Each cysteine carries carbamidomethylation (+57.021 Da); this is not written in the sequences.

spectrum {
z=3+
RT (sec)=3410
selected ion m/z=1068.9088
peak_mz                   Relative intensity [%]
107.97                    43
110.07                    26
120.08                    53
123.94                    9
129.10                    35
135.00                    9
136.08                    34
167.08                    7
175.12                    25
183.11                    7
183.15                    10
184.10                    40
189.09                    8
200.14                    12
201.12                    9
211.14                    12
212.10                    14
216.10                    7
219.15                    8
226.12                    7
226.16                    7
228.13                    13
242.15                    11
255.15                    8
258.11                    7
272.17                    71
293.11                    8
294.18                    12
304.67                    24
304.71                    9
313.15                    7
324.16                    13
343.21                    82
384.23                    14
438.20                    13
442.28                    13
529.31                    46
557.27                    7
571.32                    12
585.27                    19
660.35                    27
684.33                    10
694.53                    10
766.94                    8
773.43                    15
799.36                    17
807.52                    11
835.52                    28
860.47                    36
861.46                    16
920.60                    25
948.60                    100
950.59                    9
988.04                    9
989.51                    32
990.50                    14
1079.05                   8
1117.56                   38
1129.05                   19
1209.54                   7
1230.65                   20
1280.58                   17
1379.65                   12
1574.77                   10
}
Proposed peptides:
- INRPALGILPPENFVDK(+100.02)LQESLMSVAPR (90%)
Backbone bonds with an ion: 16 of 27
From protein: 4-aminobutyrate aminotransferase, mitochondrial (Abat, P61922)
Position in protein: 126-153
Protein's organism: Mus musculus
Ion assignments:
120.08 → imm(F)
175.12 → y1
183.11 → int(SL-H2O)
183.15 → int(LP-CO)
200.14 → a2
201.12 → int(SL)
211.14 → int(LP)
228.13 → b2
242.15 → int(LQ)
255.15 → y2-NH3
258.11 → int(QE)
272.17 → y2
324.16 → int(PPE)
343.21 → y3
384.23 → b3
438.20 → int(PPEN)
442.28 → y4
529.31 → y5
585.27 → int(PPENF)
660.35 → y6
684.33 → int(PPENFV)
766.94 → b14(2+)
773.43 → y7
807.52 → a8
835.52 → b8
860.47 → y8
920.60 → a9
948.60 → b9
988.04 → b17(2+)
989.51 → y9
1117.56 → y10
1129.05 → y19(2+)
1230.65 → y11

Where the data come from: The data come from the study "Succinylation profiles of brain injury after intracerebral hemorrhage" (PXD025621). Sample species: Mus musculus. Experimental condition: strain: C57BL/6; material: brain tissue; treatment: sham (saline injection); time: 3 days after surgery; extract: succinyllysine-enriched peptides. Proteins were proteolysed with trypsin. The mass spectrometer used was Q Exactive HF, with HCD as the fragmentation method.